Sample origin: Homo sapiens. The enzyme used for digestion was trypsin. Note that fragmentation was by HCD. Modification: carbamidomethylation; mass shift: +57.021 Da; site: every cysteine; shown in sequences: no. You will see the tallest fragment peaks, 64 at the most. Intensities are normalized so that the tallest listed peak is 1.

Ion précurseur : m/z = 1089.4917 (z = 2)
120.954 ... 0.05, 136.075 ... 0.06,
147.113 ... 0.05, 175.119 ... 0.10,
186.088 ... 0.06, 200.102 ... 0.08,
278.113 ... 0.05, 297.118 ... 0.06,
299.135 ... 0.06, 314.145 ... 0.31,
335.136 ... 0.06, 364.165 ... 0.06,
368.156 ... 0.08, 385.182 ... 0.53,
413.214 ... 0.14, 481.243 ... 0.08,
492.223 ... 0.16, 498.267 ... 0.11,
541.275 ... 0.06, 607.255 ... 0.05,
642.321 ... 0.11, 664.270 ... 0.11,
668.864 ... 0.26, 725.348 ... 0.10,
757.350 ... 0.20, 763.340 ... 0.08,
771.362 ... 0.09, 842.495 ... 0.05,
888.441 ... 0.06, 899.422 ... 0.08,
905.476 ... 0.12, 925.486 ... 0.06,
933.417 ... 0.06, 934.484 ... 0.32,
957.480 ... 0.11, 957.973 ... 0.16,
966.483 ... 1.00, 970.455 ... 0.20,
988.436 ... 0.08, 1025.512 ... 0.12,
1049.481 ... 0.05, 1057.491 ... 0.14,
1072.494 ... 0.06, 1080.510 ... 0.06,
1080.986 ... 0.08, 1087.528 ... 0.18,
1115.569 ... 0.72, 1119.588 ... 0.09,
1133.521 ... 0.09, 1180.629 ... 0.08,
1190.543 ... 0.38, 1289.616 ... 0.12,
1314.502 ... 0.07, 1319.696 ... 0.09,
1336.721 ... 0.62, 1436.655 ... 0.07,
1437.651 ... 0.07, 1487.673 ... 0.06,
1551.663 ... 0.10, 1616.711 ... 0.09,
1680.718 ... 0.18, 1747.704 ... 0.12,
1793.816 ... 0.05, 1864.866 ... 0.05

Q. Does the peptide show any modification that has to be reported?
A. Yes, the following: oxidation on M8.

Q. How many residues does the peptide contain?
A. Number of residues: 19.

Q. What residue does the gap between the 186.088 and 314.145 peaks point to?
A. Difference 128.057, in line with glutamine (Q) (residue mass 128.059).

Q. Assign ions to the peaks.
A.
Imm-Y 136.075
y(1) 147.113
b(2) 186.088
b(3)-NH3 297.118
b(3) 314.145
b(4)-NH3 368.156
b(4) 385.182
y(3) 413.214
b(5)-NH3 481.243
b(5) 498.267
y(4) 541.275
y(5) 642.321
y(6) 771.362
y(7) 899.422
y(8) 970.455
b(9) 988.436
precursor-CH4SO++ 1057.491
precursor-NH3++ 1080.986
y(9) 1133.521
y(10) 1190.543
y(11) 1289.616
y(12) 1436.655
y(12) iso1 1437.651
y(13)-CH4SO 1487.673
y(13) 1551.663
y(14)-CH4SO 1616.711
y(14) 1680.718
y(15) 1793.816

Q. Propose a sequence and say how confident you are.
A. NAQAIEDM(+15.99)VGYAQETQHEK
Estimated probability: 99%
Lower-ranked matches: none

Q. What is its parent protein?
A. 26S proteasome non-ATPase regulatory subunit 1 (PSMD1, Q99460), residues 525 to 543.

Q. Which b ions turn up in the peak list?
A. b2, b3, b4, b5 and b9.

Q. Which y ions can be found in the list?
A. y1, y3, y4, y5, y6, y7, y8, y9, y10, y11, y12, y13, y14 and y15.